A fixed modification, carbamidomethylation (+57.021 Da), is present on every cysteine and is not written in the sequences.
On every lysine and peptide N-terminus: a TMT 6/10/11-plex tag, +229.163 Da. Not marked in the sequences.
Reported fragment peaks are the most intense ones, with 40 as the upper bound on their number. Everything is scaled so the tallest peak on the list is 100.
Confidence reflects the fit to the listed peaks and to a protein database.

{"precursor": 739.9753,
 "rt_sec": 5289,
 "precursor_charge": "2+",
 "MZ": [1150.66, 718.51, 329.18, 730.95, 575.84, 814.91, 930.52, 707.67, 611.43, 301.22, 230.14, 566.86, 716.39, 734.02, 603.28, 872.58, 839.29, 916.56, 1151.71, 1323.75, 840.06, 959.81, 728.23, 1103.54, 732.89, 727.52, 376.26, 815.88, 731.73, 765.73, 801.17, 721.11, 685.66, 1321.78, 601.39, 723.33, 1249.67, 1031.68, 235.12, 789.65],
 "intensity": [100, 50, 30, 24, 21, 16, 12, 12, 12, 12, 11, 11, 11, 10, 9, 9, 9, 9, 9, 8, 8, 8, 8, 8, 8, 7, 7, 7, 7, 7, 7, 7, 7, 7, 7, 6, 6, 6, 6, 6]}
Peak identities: 376.26 -> y1, 603.28 -> y3, 716.39 -> y4, 916.56 -> y6, 1150.66 -> y8, 575.84 -> y8++, 329.18 -> b1, 1103.54 -> b8, 566.86 -> y8-H2O++, 301.22 -> a1, 730.95 -> parent-H2O++, 1151.71 -> y8 13C
Assignment: VPHTVLNLK (99%)
Theoretical neutral mass: 1477.9386 Da | Error: -1.7 ppm | Intensity explained: 48% | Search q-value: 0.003 | Neutral mass: 1477.936 Da

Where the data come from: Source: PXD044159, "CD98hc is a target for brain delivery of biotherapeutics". The sample comes from Homo sapiens. The proteins had been digested by trypsin. Spectra were recorded on Orbitrap Fusion using CID fragmentation. Low-resolution MS/MS; allow 0.5 m/z on fragment masses.